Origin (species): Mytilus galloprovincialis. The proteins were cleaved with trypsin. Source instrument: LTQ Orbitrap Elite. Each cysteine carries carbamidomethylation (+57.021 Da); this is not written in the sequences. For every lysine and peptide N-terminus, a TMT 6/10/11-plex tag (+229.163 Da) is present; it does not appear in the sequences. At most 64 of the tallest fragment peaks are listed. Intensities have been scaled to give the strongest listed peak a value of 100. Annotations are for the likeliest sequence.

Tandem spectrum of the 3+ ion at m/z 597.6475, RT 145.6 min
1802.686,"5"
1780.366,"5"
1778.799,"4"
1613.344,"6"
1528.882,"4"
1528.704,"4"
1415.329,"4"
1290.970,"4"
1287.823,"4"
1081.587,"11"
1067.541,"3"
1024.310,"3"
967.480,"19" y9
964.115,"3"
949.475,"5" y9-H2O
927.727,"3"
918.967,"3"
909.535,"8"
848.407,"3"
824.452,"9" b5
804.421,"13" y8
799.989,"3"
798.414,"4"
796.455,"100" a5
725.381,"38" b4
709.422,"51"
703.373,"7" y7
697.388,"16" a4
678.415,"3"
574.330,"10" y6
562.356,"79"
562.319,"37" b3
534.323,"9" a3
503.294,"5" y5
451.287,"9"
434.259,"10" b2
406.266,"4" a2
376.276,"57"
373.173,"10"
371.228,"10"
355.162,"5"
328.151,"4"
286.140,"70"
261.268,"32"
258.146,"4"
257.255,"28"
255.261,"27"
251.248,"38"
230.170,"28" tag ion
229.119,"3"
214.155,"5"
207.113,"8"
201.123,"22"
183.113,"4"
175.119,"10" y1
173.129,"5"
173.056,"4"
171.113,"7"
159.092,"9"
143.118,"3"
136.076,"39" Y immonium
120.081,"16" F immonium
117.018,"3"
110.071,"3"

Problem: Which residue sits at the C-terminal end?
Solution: The residue is arginine (R).

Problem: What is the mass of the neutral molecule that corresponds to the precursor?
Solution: Take the m/z, subtract 1.00728, multiply what remains by 3, and you get 1789.921 Da.

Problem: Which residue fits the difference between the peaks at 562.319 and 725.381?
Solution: The gap equals 163.062 and corresponds to tyrosine (Y), which has a residue mass of 163.063.

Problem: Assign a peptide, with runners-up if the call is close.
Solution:
#1 GFQYVYTEASGAIR: secure, 99%

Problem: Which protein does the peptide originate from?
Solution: Metalloendopeptidase (MGAL_10B084857, A0A8B6CW19), residues 450 to 463.

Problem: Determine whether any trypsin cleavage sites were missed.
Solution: It has none.

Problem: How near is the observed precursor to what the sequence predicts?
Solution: A theoretical m/z of 597.6473 puts the error at +0.3 ppm.

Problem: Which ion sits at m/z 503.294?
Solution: Assignment for m/z 503.294: y5, i.e. the last 5 residues (SGAIR), charge 1+.